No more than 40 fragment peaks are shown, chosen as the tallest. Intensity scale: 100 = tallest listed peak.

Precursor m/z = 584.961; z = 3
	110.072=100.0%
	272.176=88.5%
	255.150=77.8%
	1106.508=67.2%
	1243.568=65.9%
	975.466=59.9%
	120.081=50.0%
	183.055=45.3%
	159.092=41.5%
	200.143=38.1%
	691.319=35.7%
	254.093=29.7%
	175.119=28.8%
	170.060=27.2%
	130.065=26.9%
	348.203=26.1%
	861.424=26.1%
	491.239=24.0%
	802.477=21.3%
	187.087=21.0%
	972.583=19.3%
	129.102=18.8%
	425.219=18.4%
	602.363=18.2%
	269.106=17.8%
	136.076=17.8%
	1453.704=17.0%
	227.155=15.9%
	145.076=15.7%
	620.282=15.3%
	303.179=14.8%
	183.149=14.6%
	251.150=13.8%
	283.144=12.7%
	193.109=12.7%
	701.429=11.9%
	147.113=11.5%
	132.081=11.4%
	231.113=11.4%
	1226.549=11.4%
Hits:
1. WLPLHMNGLAEC[Carbamidomethyl]GVR [99%]
Chemical formula: C77H121N23O20S2 | Calculated monoisotopic mass: 1751.8600 Da | Matched intensity: 53% | Backbone bonds with an ion: 9 of 14 | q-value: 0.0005 | Measured neutral mass: 1751.861 Da
What each peak is: 175.119 (y1 +R), 491.239 (y4 +C[Carbamidomethyl]GV), 620.282 (y5 +E), 691.319 (y6 +A), 861.424 (y8 +GL), 975.466 (y9 +N), 1106.508 (y10 +M), 1243.568 (y11 +H), 1453.704 (y13 +PL), 1226.549 (y11-NH3), 272.176 (a2), 251.150 (int. LH), 269.106 (int. HM), 348.203 (int. PLH), 110.072 (imm H), 159.092 (imm W)

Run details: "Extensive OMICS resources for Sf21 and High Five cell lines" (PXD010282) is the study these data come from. Organisms in this study: Spodoptera frugiperda and Trichoplusia ni. Experimental condition: strain: Sf21; material: cells; extract: tryptic peptides, high pH reversed-phase prefractionated; method: MaxQuant Andromeda peak list, HCD FTMS. The proteins had been digested by trypsin. Fragment m/z values are singly charged equivalents where a charge could be assigned, and as recorded otherwise.